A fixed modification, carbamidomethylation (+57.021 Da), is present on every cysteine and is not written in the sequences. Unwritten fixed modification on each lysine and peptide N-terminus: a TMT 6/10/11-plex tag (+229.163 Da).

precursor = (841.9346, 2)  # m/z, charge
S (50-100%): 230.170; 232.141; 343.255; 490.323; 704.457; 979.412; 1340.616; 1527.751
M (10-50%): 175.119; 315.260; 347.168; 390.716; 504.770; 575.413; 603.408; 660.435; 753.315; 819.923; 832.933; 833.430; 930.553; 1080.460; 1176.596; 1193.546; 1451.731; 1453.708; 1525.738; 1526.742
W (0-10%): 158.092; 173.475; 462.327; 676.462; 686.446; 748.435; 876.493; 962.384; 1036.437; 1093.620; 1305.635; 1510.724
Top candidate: LFLTPEYNEDGR
Conf.: almost certain
Could also be: none
Mods: only the fixed ones
Elemental formula: C73[13C]4H116N17[15N]O24
Calculated mass: 1681.8514 Da
Mass error: +1.9 ppm
Matched intensity: 75%
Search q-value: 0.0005
Protein match: Calpain catalytic domain-containing protein (CHLRE_17g728300v5, A0A2K3CQR8)
Position in protein: 103-114
Organism: Chlamydomonas reinhardtii
Measured neutral mass: 1681.855 Da
Peak assignments: 158.092 = y1-NH3, 175.119 = y1, 230.170 = whole tag, 232.141 = y2, 315.260 = a1, 343.255 = b1, 347.168 = y3, 462.327 = a2, 490.323 = b2, 575.413 = a3, 603.408 = b3, 676.462 = a4, 686.446 = b4-H2O, 704.457 = b4, 753.315 = y6, 832.933 = parent-H2O^2, 833.430 = parent-H2O^2 M+1, 930.553 = b6, 962.384 = y8-NH3, 979.412 = y8, 1080.460 = y9, 1093.620 = b7, 1193.546 = y10, 1340.616 = y11, 1451.731 = b10

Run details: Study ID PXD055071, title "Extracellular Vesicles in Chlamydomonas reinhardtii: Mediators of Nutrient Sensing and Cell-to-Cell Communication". Sample source (organism): Chlamydomonas reinhardtii. Conditions of this sample: material: extracellular vesicles from culture medium. The peptides result from digestion with trypsin. How were the spectra acquired? On Orbitrap Fusion, using HCD.